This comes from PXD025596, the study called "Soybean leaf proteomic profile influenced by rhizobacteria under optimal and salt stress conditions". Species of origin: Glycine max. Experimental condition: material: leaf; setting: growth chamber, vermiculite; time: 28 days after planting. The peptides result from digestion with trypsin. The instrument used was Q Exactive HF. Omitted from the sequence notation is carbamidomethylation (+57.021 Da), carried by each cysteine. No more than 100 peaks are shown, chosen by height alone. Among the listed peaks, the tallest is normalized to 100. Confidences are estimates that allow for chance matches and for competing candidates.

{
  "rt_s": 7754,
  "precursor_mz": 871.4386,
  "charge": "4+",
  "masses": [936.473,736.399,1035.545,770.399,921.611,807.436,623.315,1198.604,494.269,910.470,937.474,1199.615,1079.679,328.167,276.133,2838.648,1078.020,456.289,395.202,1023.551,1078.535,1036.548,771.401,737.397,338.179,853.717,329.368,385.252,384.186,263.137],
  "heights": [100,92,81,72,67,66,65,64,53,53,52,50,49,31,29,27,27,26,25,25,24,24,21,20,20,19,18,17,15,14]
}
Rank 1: MPVIGMGTSVENRPSNETLASIYVEAIEVGYR
Est. probability: 0.90
Theoretical neutral mass: 3481.7221 Da; Bonds covered: 10 of 31; Residues the ladder does not order: M1-V3, I4-I22, Y31-R32
Peak identities: 263.137 YV internal, 328.167 b3, 338.179 y2, 395.202 y3, 494.269 y4, 623.315 y5, 736.399 y6, 737.397 y6 iso1, 807.436 y7, 936.473 y8, 937.474 y8 iso1, 1035.545 y9, 1036.548 y9 iso1, 1078.020 b21-NH3++, 1198.604 y10, 1199.615 y10 iso1